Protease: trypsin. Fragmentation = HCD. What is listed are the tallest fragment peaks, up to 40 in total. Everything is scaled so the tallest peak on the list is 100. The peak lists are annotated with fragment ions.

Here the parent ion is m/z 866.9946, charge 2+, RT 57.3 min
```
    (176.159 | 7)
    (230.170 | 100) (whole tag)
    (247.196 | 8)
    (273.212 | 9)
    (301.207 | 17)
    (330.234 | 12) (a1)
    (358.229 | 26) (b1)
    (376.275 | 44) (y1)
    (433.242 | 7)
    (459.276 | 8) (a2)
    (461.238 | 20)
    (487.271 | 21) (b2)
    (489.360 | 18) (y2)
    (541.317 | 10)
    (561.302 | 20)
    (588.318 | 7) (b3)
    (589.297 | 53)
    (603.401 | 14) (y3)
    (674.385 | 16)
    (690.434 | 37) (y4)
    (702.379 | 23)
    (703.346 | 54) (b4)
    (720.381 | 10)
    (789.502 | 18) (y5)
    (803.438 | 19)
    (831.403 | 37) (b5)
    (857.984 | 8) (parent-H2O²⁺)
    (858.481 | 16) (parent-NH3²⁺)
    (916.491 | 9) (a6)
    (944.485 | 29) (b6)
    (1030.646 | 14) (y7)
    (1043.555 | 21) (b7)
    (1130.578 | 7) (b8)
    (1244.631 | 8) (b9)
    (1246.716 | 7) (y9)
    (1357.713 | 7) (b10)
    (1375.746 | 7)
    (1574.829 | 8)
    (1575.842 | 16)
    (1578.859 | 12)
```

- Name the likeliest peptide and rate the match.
  (tmt)-QETDQLVSNLK(tmt) (confidence 99%)

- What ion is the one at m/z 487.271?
  mz=487.271; ion=b2; description=the first 2 residues (QE), charge 1+

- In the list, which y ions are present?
  y1, y2, y3, y4, y5, y7 and y9.

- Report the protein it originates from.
  Unconventional myosin-Va (Myo5a, Q99104, Mus musculus), residues 1018 to 1028.

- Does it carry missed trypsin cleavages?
  Count: 0.